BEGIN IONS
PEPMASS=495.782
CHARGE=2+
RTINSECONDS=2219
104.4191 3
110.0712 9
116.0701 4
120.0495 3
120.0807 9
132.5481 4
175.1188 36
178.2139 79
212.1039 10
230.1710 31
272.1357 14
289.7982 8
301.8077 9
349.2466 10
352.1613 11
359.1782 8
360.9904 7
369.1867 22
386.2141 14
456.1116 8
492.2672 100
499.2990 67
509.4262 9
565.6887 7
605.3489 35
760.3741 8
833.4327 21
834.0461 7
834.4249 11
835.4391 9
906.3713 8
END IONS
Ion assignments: 175.12 (y1), 386.21 (y4), 499.30 (y5), 492.27 (b2), 605.35 (b3), 272.14 (y3-NH3), 369.19 (y4-NH3), 212.10 (int(PGG)), 120.08 (F immonium), 230.17 (whole tag)
Assignment: [TMT6plex]-DFLPGGR (favoured)

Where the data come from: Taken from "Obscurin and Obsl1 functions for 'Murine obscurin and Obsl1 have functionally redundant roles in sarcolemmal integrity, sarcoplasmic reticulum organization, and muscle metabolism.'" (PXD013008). The sample material stems from Mus musculus. Digest: trypsin. For these measurements the instrument was LTQ Orbitrap Elite and fragmentation was done by HCD.